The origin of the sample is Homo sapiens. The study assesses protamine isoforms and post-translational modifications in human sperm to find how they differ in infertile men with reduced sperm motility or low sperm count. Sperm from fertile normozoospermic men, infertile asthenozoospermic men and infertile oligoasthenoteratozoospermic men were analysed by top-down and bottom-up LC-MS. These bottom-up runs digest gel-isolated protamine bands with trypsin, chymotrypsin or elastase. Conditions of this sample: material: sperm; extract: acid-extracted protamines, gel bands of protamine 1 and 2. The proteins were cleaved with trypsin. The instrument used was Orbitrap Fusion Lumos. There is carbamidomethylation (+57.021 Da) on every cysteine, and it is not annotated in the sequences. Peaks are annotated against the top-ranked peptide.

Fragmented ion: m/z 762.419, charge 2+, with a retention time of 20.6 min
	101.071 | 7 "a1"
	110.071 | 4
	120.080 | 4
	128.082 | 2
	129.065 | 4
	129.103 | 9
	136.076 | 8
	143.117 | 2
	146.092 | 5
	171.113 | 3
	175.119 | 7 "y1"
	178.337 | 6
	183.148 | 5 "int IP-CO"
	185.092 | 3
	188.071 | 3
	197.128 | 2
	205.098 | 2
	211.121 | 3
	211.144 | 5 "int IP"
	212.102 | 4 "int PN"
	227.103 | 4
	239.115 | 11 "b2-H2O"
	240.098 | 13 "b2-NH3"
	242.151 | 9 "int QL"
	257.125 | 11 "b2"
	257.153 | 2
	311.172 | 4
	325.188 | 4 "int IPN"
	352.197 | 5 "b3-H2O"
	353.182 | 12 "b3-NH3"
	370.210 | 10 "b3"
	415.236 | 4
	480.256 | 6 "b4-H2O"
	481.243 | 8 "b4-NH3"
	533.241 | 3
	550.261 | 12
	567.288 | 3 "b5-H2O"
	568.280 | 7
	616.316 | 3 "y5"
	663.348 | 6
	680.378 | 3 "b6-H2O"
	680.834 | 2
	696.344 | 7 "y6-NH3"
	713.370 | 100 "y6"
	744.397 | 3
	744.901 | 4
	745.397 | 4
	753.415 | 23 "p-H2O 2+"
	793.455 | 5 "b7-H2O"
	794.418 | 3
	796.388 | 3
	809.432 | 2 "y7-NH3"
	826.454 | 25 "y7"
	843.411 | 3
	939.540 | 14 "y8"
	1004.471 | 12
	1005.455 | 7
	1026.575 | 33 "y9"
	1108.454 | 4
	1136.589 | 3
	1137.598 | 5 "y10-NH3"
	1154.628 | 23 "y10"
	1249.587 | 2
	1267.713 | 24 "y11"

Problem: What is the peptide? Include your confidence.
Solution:
* QQLQSLIPNNNVR	0.99

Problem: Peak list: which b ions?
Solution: b2 and b3.